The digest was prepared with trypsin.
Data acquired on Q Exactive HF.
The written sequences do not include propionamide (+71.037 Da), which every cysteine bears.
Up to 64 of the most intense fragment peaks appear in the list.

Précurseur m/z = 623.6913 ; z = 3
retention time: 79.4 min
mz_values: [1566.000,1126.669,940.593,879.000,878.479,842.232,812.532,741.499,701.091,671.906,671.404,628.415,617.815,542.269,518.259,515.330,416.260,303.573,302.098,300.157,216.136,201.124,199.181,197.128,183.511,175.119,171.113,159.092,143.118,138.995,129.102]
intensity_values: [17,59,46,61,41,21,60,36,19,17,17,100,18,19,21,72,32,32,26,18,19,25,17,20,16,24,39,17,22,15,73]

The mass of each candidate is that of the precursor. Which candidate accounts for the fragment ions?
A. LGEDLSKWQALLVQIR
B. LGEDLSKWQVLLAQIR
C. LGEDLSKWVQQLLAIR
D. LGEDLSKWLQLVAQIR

A fits best. For the b and y ions, the match counts are 12 for A, 9 for B, 7 for C and 8 for D.

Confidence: 0.99
Peak identities: 143.118 = a2+ | 159.092 = Imm-W | 171.113 = b2+ | 175.119 = y1+ | 201.124 = int LS | 216.136 = int SK | 300.157 = b3+ | 302.098 = int GED | 416.260 = y3+ | 515.330 = y4+ | 628.415 = y5+ | 671.404 = y11++ | 671.906 = y11++ isotope | 741.499 = y6+ | 812.532 = y7+ | 878.479 = y15++ | 940.593 = y8+ | 1126.669 = y9+